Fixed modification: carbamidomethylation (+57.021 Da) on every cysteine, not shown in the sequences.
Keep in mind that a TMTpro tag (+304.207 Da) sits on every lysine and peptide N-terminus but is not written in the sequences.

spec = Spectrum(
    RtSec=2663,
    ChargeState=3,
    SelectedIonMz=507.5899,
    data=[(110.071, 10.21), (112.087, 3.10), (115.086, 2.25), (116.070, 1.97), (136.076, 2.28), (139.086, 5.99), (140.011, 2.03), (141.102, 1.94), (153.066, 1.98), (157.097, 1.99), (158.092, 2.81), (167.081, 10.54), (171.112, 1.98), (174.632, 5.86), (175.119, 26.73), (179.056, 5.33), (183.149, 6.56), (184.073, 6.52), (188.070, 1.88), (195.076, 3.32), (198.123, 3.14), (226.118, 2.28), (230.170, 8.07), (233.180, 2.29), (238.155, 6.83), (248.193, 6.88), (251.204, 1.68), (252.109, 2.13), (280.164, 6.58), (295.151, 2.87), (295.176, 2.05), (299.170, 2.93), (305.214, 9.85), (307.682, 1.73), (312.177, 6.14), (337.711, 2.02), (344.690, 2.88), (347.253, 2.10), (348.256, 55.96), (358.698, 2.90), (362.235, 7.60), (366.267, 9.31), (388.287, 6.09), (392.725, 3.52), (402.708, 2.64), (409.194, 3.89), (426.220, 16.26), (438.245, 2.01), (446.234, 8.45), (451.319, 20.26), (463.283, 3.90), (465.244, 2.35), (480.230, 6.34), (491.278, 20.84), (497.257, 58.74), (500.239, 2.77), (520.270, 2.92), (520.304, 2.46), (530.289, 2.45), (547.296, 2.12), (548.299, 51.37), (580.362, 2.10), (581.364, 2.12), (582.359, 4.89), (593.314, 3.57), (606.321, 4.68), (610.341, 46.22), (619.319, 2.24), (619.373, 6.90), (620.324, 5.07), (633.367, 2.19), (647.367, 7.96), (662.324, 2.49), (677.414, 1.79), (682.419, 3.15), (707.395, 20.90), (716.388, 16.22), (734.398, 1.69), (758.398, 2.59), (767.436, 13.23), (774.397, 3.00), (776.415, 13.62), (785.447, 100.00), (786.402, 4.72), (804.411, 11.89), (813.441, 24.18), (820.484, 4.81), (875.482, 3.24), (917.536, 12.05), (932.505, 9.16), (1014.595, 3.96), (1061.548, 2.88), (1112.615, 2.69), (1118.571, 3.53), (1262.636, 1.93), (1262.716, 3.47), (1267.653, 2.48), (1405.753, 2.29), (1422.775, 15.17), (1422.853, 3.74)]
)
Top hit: GEGVS(+79.97)PLANHR, firm
Formula: C55[13C]7H103N18[15N]2O22P; Calculated mass: 1519.7469 Da; Intensity explained: 47%; Bonds covered: 10 of 10; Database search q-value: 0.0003; Organism: Rattus norvegicus; Precursor neutral mass: 1519.748 Da
Matched peaks: 110.071 [imm(H)], 112.087 [imm(R-NH3)], 157.097 [internal GV], 158.092 [y(1)-NH3+], 175.119 [y(1)+], 252.109 [internal NH], 295.151 [y(2)-NH3+], 299.170 [internal LAN], 305.214 [whole tag], 312.177 [y(2)+], 362.235 [b(1)+], 409.194 [y(3)-NH3+], 426.220 [y(3)+], 438.245 [y(8)-H3PO4++], 463.283 [a(2)+], 480.230 [y(4)-NH3+], 491.278 [b(2)+], 497.257 [y(4)+], 520.304 [a(3)+], 530.289 [b(3)-H2O+], 548.299 [b(3)+], 593.314 [y(5)-NH3+], 610.341 [y(5)+], 619.373 [a(4)+], 647.367 [b(4)+], 707.395 [y(6)+], 716.388 [b(5)-H3PO4+], 776.415 [y(7)-H3PO4+], 813.441 [b(6)-H3PO4+], 875.482 [y(8)-H3PO4+], 932.505 [y(9)-H3PO4+], 1061.548 [y(10)-H3PO4+]

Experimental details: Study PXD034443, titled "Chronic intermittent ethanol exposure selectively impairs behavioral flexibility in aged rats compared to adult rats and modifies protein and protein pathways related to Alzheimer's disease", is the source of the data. Organism: Rattus norvegicus. Experimental condition: material: hippocampus; time: aged (70 weeks old at start); extract: phosphopeptide enrichment; tmt mix: ethanol gavage and water gavage rats; fraction: 5. The protein sample was treated with trypsin for digestion. Instrument | Q Exactive HF.